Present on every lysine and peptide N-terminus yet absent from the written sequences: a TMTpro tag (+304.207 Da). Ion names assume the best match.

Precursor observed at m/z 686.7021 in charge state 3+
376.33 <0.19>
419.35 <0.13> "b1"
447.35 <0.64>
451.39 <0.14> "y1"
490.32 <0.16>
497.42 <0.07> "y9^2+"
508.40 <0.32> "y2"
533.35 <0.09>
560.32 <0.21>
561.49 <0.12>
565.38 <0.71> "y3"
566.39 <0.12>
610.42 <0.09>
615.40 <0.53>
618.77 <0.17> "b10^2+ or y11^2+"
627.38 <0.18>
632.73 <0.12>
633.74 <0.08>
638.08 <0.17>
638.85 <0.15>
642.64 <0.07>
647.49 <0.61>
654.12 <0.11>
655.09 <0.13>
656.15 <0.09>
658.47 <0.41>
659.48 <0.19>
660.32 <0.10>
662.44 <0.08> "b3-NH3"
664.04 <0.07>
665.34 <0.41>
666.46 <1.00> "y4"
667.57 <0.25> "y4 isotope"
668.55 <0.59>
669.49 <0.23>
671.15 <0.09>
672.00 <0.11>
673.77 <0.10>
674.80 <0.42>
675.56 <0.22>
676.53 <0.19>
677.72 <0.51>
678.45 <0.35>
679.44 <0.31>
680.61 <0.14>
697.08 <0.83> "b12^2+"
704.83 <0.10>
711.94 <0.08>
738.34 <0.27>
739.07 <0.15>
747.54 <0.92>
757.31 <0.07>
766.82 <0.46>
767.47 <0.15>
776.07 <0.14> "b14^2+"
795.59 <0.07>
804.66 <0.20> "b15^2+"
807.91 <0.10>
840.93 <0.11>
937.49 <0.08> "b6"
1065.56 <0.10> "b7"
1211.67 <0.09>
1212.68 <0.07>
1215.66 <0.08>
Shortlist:
  NM(ox)ISGNQGGGGVTGGK - 99%
PTMs: oxidation on M2; Precursor mass error: +1.2 ppm; Matched intensity: 28%; Backbone bonds with an ion: 7 of 15; Residues whose order the peaks leave open: M2-N6, G8-V12

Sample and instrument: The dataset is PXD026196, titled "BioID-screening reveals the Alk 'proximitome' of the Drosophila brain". In terms of species, the sample is from Drosophila melanogaster. The sample: material: larval brain; extract: streptavidin pull-down of biotinylated proteins. Proteins were cut into peptides with trypsin. Instrument: Orbitrap Fusion Lumos (fragmentation by CID). Fragment masses are of low resolution, good to about 0.5 m/z.